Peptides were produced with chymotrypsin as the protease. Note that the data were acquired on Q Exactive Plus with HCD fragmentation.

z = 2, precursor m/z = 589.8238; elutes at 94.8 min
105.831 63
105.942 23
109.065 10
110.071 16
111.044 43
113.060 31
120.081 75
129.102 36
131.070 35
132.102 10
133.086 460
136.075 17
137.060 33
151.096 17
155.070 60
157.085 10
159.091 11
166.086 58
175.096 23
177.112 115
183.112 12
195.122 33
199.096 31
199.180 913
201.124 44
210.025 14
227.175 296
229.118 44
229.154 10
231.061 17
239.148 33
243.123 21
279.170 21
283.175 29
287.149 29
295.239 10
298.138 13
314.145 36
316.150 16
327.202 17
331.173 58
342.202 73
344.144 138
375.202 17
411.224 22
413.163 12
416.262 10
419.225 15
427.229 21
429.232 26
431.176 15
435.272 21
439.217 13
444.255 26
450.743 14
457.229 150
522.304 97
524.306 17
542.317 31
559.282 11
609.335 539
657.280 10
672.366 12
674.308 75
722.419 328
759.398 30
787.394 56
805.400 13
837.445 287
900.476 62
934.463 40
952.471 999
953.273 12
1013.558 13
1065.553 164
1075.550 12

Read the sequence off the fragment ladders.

Charge 2+ and m/z 589.8238 put the neutral mass of the precursor at 1177.633 Da.

Series: y; read from: C-terminus; start: water plus a proton (19.018):
y1 166.086: +147.068 = F
y2 279.170: +113.084 = L/I
y3 435.272: +156.102 = R
y4 522.304: +87.032 = S
y5 609.335: +87.031 = S
y6 722.419: +113.084 = L/I
y7 837.445: +115.026 = D
y8 952.471: +115.026 = D
y9 1065.553: +113.082 = L/I
Between the last y ion and the whole peptide (MH+): 113.09 = L/I

b series, reading in from the N-terminus, initial value a proton (1.007):
b2 227.175: +226.168 = maybe L/I + L/I
b3 342.202: +115.027 = D
b4 457.229: +115.027 = D
b ion 900.476: +443.247 = a stretch that the mass alone does not identify
b ion 1013.558: +113.082 = L/I
From the end of the b ladder to the whole peptide (MH+, less water): 147.07 = F

LLDDISSRIF, calculated mass 1177.634 Da, is the peptide that was matched. Telling L from I takes more than these masses.

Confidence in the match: confident
Peak assignments: 952.471 y8; 199.180 a2; 609.335 y5; 722.419 y6; 227.175 b2; 837.445 y7; 1065.553 y9; 457.229 b4; 344.144 int LDD; 522.304 y4; 120.081 Imm-F; 342.202 b3; 900.476 b8; 331.173 int SSR; 166.086 y1; 201.124 int IS; 229.118 int LD; 934.463 y8-H2O; 429.232 a4; 444.255 int ISSR; 435.272 y3; 279.170 y2; 231.061 int DD; 316.150 int DIS; 419.225 y7^2+; 431.176 int DDIS; 450.743 b8^2+; 298.138 int DIS-H2O; 1013.558 b9; 439.217 b4-H2O; 183.112 int IS-H2O